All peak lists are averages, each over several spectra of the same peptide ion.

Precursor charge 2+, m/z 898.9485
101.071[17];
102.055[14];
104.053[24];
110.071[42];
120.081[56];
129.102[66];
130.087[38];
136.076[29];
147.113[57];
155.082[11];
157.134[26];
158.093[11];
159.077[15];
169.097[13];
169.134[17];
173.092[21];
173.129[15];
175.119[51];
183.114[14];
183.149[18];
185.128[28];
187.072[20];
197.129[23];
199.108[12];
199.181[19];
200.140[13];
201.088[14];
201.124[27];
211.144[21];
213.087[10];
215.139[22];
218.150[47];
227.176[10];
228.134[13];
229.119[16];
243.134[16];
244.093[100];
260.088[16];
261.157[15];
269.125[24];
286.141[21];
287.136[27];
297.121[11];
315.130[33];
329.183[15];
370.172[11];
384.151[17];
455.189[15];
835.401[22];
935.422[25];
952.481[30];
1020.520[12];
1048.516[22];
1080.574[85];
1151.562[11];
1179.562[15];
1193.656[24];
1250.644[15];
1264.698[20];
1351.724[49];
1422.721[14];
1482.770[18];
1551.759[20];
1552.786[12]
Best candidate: ADGAMSALPVLMVTAEAK + a sodium ion in place of a proton (+21.982 Da) (site open)
Chance of being right: 99%
Could also be: n/a
Protein: Chemotaxis protein CheY (cheY, P0AE67)
Position in protein: 74-91
Taxon: Escherichia coli
Fragment matches:
104.05 → imm M
129.10 → y1-H2O+
130.09 → y1-NH3+
147.11 → y1+
159.08 → a2+
187.07 → b2+
200.14 → y2-H2O+
201.12 → y2-NH3+
218.15 → y2+
244.09 → b3+
287.14 → a4+
297.12 → b4-H2O+
315.13 → b4+
1080.57 → y10+
1193.66 → y11+
1264.70 → y12+
1351.72 → y13+
1482.77 → y14+

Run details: The sample was sourced from Escherichia coli. MS/MS fragmentation: HCD.